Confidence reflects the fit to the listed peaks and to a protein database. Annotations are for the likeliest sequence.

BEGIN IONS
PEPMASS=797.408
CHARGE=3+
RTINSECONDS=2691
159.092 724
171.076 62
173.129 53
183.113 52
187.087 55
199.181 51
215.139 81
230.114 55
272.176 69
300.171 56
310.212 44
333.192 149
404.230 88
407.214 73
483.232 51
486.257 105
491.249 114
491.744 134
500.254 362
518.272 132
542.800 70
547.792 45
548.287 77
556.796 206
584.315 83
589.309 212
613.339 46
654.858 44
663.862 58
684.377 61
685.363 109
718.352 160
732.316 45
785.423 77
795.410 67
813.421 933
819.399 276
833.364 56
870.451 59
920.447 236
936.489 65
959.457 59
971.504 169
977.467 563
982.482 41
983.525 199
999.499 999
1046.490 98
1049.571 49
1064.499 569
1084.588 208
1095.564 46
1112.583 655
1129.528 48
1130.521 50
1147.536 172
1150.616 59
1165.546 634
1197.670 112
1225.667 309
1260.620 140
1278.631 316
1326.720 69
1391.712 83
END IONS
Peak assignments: 333.192 y2, 404.230 y3, 518.272 y4, 589.309 y5, 718.352 y6, 819.399 y7, 920.447 y8, 977.467 y9, 1064.499 y10, 1165.546 y11, 1278.631 y12, 1391.712 y13, 1095.564 y19++, 584.315 b5, 685.363 b6, 813.421 b7, 407.214 b7++, 999.499 b8, 500.254 b8++, 1112.583 b9, 556.796 b9++, 1225.667 b10, 613.339 b10++, 1326.720 b11, 663.862 b11++, 959.457 y9-H2O, 1046.490 y10-H2O, 1147.536 y11-H2O, 1260.620 y12-H2O, 795.410 b7-H2O, 982.482 b8-NH3, 491.249 b8-H2O++, 491.744 b8-NH3++, 547.792 b9-H2O++, 548.287 b9-NH3++, 654.858 b11-H2O++, 785.423 a7, 971.504 a8, 1084.588 a9, 1197.670 a10, 215.139 LT internal, 230.114 TQ internal, 272.176 WL-CO internal, 300.171 WL internal, 159.092 W immonium
Proposed sequence: EARINTQWLLTSGTTEANAWK - almost certain
Mods: none; Matched intensity: 89%; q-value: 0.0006; From protein: Streptavidin (P22629); Protein positions: 125-145; Observed mass: 2389.202 Da; Peptide ends: one end was not made by the enzyme

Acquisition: Sample source (organism): Drosophila melanogaster. Ovaries lysed in SDS, acetone precipitated, urea denatured, reduced, alkylated, trypsin digested; biotinylated peptides enriched on streptavidin beads and eluted with acetonitrile/TFA; label-free LC-MS/MS on Orbitrap Eclipse. Recorded for this sample: material: ovary; extract: streptavidin-enriched biotinylated peptides. Peptides were produced with trypsin as the protease. Fragmentation by HCD; spectra measured on Orbitrap Eclipse.